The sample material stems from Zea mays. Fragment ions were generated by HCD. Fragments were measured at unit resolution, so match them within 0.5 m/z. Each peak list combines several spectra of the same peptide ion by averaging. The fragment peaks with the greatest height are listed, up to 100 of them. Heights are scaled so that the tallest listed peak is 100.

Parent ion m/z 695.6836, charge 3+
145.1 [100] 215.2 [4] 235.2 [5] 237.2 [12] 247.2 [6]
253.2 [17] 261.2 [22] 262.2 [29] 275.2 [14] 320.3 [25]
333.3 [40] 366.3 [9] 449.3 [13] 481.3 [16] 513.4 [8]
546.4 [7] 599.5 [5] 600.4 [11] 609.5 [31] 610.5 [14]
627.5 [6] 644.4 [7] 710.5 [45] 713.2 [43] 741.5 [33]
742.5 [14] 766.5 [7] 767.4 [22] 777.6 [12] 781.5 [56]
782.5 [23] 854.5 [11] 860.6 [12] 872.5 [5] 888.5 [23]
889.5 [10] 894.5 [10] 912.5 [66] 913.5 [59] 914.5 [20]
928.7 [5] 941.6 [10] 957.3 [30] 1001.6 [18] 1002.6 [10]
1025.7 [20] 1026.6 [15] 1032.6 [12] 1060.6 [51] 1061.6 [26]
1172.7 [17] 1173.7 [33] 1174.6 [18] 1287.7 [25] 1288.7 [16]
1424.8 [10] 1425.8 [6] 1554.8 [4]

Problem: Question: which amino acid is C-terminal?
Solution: Lysine [K].

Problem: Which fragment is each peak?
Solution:
y(2)	262.2
y(3)	333.3
y(5)	609.5
y(6)	710.5
y(7)	781.5
y(8)	912.5
y(9)	1025.7
y(9)(2+)	513.4
y(10)	1172.7
y(11)	1287.7
y(12)	1424.8
y(12)(2+)	713.2
y(13)(2+)	777.6
y(16)(2+)	957.3
b(3)	320.3
b(9)	1060.6
b(10)	1173.7
y(8)-18	894.5
a(2)	145.1
y(5) 13C	610.5
y(7) 13C	782.5
y(9) 13C	1026.6
b(9) 13C	1061.6
b(10) 13C	1174.6
y(11) 13C	1288.7
y(12) 13C	1425.8

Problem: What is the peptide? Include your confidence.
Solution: TAFIVEHDFIMATYLADK
Certainty: confident

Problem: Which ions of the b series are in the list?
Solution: b3, b9 and b10.

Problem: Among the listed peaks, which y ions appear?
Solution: y2, y3, y5, y6, y7, y8, y9, y10, y11, y12, y13 and y16.

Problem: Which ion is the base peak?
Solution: The peak at m/z 145.1 comes from a(2), that is, the first 2 residues (TA), charge 1+, minus CO.